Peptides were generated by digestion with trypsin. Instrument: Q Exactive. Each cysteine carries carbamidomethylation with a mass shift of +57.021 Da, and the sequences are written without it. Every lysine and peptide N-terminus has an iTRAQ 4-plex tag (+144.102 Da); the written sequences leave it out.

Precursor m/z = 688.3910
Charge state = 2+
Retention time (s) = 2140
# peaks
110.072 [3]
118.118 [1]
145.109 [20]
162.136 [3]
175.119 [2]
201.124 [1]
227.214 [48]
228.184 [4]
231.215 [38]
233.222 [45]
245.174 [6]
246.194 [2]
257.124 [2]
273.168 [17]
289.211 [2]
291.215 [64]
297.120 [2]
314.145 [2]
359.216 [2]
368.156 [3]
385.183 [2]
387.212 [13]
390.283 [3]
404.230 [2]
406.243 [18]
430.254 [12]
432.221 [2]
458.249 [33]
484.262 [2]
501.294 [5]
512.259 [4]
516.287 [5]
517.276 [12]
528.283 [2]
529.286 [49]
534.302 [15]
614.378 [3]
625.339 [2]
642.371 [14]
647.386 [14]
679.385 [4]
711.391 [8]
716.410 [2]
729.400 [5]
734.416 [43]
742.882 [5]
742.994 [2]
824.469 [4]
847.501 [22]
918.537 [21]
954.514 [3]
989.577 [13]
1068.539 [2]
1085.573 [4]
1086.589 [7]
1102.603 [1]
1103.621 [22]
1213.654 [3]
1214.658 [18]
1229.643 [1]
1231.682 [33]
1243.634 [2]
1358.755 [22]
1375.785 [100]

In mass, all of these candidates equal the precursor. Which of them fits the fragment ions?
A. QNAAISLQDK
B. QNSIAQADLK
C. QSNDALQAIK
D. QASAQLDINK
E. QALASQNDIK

Final answer: A, QNAAISLQDK. The matched b and y ions number 16 for A, 6 for B, 4 for C, 4 for D and 4 for E.

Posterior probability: 0.99
Identified fragments: 145.109: whole tag, 201.124: internal-IS, 245.174: a1, 257.124: internal-NAA, 273.168: b1, 291.215: y1, 359.216: a2, 387.212: b2, 406.243: y2, 430.254: a3, 458.249: b3, 501.294: a4, 512.259: b4-NH3, 516.287: y3-H2O, 517.276: y3-NH3, 529.286: b4, 534.302: y3, 614.378: a5, 625.339: b5-NH3, 642.371: b5, 647.386: y4, 679.385: parent-H2O^2, 711.391: b6-H2O, 716.410: y5-H2O, 729.400: b6, 734.416: y5, 824.469: b7-H2O, 847.501: y6, 918.537: y7, 989.577: y8, 1068.539: b9-NH3, 1085.573: b9, 1086.589: y9-NH3, 1103.621: y9, 1375.785: parent